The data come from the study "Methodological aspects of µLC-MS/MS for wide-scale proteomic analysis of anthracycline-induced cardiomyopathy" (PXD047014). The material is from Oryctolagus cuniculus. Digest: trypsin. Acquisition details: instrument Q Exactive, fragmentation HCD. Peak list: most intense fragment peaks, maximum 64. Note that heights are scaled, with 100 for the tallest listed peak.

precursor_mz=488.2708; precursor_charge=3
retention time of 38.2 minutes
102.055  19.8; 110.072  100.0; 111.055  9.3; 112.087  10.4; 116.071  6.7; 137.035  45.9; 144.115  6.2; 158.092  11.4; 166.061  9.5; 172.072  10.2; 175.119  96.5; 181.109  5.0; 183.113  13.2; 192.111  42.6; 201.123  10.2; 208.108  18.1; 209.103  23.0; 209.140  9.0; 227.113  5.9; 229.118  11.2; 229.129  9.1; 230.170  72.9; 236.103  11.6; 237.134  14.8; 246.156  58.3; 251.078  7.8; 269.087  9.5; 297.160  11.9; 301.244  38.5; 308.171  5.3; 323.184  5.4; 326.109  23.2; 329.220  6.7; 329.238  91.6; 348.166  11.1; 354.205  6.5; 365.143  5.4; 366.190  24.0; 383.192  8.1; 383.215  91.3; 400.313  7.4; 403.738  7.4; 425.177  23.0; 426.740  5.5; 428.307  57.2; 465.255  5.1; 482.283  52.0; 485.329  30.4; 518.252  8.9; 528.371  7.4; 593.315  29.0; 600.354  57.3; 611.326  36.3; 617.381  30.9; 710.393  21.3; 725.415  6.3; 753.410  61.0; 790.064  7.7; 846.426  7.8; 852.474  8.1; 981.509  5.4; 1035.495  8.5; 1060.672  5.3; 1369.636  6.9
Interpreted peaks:
m/z 175.12: y1 +R
m/z 246.16: y2 +A
m/z 383.22: y3 +H
m/z 192.11: y3++
m/z 482.28: y4 +V
m/z 611.33: y5 +E
m/z 710.39: y6 +V
m/z 1035.50: y9 +GDH[Oxidation]
m/z 518.25: y9++
m/z 329.24: b1 +[TMT6plex]-V
m/z 428.31: b2 +V
m/z 485.33: b3 +G
m/z 600.35: b4 +D
m/z 753.41: b5 +H[Oxidation]
m/z 852.47: b6 +V
m/z 426.74: b6++
m/z 158.09: y1-NH3
m/z 229.13: y2-NH3
m/z 366.19: y3-NH3
m/z 465.26: y4-NH3
m/z 593.32: y5-H2O
m/z 297.16: y5-H2O++
m/z 846.43: y7-NH3
m/z 301.24: a1
m/z 400.31: a2
m/z 725.42: a5
m/z 181.11: int HA-CO
m/z 201.12: int VE-CO
m/z 209.10: int HA
m/z 209.14: int VH-CO
m/z 229.12: int VE
m/z 237.13: int VH
m/z 269.09: int DH[Oxidation]
m/z 308.17: int VHA
m/z 326.11: int GDH[Oxidation]
m/z 425.18: int VGDH[Oxidation]
m/z 102.06: imm. E
m/z 110.07: imm. H
m/z 112.09: imm. R-NH3
m/z 230.17: cleaved tag
Match: [TMT6plex]-VVGDH[Oxidation]VEVHAR (90%)
Modifications: a TMT 6/10/11-plex tag on the N-terminus and oxidation on H5
Chemical formula: C60[13C]4H104N19[15N]O19
Precursor error: +1.0 ppm
Matched intensity: 82%
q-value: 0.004
Precursor neutral mass: 1461.791 Da
Residues whose order the peaks leave open: none